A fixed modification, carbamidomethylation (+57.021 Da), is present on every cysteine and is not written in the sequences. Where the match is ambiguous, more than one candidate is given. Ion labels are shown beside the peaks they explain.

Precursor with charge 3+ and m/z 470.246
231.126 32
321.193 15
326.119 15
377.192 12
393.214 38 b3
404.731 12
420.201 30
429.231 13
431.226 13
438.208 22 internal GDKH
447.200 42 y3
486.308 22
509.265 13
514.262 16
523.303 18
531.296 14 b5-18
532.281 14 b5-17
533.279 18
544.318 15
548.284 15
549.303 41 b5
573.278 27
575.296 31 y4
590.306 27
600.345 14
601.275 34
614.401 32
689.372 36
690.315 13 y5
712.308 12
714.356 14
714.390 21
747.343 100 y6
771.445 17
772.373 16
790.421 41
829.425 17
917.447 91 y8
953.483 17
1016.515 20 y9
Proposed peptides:
1. KYTVGLGDKHYQ: high, 99%
Modified residues: none; Chemical formula: C64H97N17O19; Share of listed intensity explained: 42%; Bonds covered: 7 of 11; Measured neutral mass: 1407.716 Da; Order not fixed by the main ion series: K1-T3, H10-Q12

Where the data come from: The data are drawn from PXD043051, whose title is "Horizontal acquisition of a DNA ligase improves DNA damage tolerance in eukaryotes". Material from Adineta vaga was analysed. Sample details: material: whole animal soluble protein extract. Digest: trypsin. Instrument of acquisition: timsTOF Pro.